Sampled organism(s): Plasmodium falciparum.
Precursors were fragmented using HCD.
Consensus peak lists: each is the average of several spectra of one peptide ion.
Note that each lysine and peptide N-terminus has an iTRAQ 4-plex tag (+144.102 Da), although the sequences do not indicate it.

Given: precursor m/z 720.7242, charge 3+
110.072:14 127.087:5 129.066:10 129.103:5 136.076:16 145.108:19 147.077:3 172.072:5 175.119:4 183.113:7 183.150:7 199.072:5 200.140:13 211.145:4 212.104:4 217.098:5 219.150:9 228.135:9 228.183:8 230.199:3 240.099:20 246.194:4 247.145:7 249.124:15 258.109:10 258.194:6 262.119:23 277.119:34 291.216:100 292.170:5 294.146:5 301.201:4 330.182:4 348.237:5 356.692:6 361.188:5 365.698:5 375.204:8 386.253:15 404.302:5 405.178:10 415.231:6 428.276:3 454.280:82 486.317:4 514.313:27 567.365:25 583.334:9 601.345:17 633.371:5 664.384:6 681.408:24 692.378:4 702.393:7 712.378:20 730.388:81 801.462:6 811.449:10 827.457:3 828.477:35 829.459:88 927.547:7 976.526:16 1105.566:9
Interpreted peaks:
- y1 +K, 291.216
- y2 +Y, 454.280
- y3 +L, 567.365
- y4 +N, 681.408
- y5 +F, 828.477
- y6 +V, 927.547
- b1 +I, 258.194
- b2 +Q, 386.253
- b3 +Q, 514.313
- b4 +S, 601.345
- b5 +E, 730.388
- b6 +V, 829.459
- b7 +F, 976.526
- b8 +E, 1105.566
- y4-NH3, 664.384
- b4-H2O, 583.334
- b5-H2O, 712.378
- b6-H2O, 811.449
- a1, 230.199
- a3, 486.317
- a5, 702.393
- a6, 801.462
- internal QV-CO, 200.140
- internal VF-CO, 219.150
- internal QV, 228.135
- internal EQ-H2O, 240.099
- internal VF, 247.145
- internal FE-CO, 249.124
- internal EQ, 258.109
- internal FN, 262.119
- internal FE, 277.119
- internal VFN, 361.188
- internal QVF, 375.204
- internal FEQ, 405.178
- immonium Y, 136.076
- tag ion, 145.108
Top hit: IQQSEVFEQVFNLYK - 99%
Modifications: only the fixed ones
Chemical formula: C95[13C]6H154N22[15N]2O28
Matched intensity: 85%
Bonds covered: 14 of 14